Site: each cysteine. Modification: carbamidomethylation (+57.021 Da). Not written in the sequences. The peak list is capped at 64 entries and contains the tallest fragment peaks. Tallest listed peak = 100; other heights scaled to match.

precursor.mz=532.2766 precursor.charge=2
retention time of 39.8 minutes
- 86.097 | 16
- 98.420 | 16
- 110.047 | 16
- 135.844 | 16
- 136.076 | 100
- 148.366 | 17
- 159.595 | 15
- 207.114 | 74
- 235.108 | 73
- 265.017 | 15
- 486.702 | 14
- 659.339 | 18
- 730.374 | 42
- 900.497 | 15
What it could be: {"YAVAVSYYK": "99%"}
Elemental formula: C52H74N10O14; Error: +0.0 ppm; Explained intensity: 72%; Order not shown by the fragments: V5-K9
Ions assigned: 136.076 -> immonium Y | 207.114 -> a2 | 235.108 -> b2 | 659.339 -> y5 | 730.374 -> y6 | 900.497 -> y8

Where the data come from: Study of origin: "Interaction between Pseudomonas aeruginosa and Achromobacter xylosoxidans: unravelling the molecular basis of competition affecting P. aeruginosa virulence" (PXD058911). Organisms in this study: Pseudomonas aeruginosa and Achromobacter xylosoxidans. Proteins were proteolysed with trypsin. Instrument for these spectra: Q Exactive HF.